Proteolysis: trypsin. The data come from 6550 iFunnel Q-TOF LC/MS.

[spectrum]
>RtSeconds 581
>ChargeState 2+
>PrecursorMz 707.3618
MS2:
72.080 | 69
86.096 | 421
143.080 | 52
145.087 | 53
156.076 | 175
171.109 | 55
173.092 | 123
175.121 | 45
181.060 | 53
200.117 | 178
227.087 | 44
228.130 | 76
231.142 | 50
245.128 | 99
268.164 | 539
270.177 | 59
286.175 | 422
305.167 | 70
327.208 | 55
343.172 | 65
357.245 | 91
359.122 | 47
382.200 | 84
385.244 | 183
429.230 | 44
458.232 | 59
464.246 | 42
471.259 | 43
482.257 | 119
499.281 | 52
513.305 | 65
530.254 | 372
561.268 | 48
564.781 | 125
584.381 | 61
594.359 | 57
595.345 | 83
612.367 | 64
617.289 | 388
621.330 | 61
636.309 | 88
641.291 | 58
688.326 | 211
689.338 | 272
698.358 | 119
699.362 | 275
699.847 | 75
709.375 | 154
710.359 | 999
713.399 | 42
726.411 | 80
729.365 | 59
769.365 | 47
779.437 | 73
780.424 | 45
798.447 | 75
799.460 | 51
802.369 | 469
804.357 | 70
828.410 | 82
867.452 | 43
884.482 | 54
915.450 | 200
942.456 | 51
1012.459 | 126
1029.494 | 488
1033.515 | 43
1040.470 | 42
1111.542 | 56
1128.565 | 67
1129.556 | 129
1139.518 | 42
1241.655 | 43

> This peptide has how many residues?
13 residues.

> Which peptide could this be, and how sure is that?
ATIVNLNASPEER
How sure: 99%

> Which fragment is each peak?
72.080  V immonium
86.096  L/I immonium
173.092  b2
175.121  y1
268.164  b3-H2O
286.175  b3
385.244  b4
458.232  y8++
482.257  b5-NH3
499.281  b5
530.254  y4
564.781  y10++
594.359  b6-H2O
595.345  b6-NH3
612.367  b6
617.289  y5
621.330  y11++
688.326  y6
698.358  precursor-H2O++
709.375  b7-NH3
726.411  b7
779.437  b8-H2O
780.424  b8-NH3
802.369  y7
867.452  b9-NH3
884.482  b9
915.450  y8
1012.459  y9-NH3
1029.494  y9
1111.542  y10-NH3
1128.565  y10
1241.655  y11

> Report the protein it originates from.
Small ribosomal subunit protein uS14 (rpsN, Q88QM2), residues 29 to 41.